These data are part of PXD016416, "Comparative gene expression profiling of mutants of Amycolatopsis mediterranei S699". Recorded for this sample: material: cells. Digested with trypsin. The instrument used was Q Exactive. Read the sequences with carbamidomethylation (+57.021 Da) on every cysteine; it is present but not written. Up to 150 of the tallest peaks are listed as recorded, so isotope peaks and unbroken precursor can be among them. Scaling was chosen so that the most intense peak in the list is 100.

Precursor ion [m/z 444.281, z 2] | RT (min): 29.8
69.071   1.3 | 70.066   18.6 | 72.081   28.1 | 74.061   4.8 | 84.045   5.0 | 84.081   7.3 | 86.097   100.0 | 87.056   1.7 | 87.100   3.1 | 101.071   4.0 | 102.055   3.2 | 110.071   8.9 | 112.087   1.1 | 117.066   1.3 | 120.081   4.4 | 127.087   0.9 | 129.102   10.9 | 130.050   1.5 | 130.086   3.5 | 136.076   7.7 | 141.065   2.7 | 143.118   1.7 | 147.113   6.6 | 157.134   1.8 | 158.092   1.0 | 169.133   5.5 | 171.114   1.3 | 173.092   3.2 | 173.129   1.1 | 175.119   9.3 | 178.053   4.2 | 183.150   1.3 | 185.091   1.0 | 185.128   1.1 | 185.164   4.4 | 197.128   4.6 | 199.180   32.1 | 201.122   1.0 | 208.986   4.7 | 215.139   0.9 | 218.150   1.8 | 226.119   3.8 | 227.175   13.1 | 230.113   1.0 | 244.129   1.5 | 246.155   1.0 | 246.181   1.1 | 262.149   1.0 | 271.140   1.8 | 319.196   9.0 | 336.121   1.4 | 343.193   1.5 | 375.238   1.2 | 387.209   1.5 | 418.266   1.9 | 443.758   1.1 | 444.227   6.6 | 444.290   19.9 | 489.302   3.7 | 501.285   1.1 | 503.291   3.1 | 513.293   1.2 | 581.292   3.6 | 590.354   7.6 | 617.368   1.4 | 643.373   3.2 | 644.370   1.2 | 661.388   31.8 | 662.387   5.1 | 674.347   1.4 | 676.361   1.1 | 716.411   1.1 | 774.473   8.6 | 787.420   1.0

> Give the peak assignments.
- y1+ +K, 147.113
- y2+ +A, 218.150
- y3+ +T, 319.196
- y4+ +V, 418.266
- y5+ +A, 489.302
- y6+ +T, 590.354
- y7+ +A, 661.388
- y8+ +L, 774.473
- b2+ +IL, 227.175
- y1-H2O+, 129.102
- y1-NH3+, 130.086
- y2-NH3+, 201.122
- y7-H2O+, 643.373
- a2+, 199.180
- internal-AV-CO, 143.118
- internal-LA-CO, 157.134
- internal-AV, 171.114
- internal-AT, 173.092
- internal-LA, 185.128
- internal-ATA-H2O, 226.119
- internal-ATA, 244.129
- imm V, 72.081
- imm T, 74.061
- imm K-NH3, 84.081
- imm L/I, 86.097
- imm L/I isotope, 87.100
- y7+ isotope, 662.387

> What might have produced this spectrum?
ILATAVTAK
ID confidence: near certain

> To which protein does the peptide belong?
Uricase (RAM_09770, A0A9R0NTN8), residues 176 to 184.

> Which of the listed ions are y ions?
y1, y2, y3, y4, y5, y6, y7 and y8.